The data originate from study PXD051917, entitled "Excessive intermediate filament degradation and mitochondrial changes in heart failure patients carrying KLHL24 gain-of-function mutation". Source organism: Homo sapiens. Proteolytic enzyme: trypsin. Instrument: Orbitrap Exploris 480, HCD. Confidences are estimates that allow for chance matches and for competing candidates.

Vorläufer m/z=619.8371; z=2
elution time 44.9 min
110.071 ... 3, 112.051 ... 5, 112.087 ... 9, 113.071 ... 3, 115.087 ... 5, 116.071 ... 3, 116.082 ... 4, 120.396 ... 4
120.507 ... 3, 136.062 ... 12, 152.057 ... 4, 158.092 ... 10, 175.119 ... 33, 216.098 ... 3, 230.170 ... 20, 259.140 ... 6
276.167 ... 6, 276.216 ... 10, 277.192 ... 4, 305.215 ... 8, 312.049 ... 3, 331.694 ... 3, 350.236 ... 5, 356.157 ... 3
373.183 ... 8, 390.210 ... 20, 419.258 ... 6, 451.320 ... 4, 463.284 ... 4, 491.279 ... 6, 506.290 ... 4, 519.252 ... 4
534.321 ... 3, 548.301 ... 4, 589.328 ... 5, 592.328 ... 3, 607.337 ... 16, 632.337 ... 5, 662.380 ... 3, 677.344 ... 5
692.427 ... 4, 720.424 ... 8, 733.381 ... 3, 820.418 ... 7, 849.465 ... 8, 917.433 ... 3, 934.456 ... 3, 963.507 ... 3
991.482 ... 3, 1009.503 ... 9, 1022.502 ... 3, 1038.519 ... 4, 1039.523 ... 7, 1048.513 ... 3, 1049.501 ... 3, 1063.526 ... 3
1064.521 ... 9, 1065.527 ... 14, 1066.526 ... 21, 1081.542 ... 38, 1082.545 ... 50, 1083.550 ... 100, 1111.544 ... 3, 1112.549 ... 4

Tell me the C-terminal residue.
R = arginine.

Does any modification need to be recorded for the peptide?
Yes. To be listed: a TMTpro tag on the N-terminus.

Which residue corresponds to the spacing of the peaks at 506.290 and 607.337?
Observed difference: 101.047. Matching residue: threonine (T). Residue mass: 101.048.

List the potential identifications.
[TMTpro]-NSTIENTR (confidence 99%)

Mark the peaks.
112.087 → R-NH3 immonium
158.092 → y1-NH3
175.119 → y1
259.140 → y2-NH3
276.167 → y2
305.215 → cleaved tag
373.183 → y3-NH3
390.210 → y3
419.258 → b1
506.290 → b2
519.252 → y4
589.328 → b3-H2O
607.337 → b3
632.337 → y5
692.427 → a4
720.424 → b4
733.381 → y6
820.418 → y7
849.465 → b5
963.507 → b6

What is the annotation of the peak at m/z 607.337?
mz=607.337; ion=b3; description=the first 3 residues (NST), charge 1+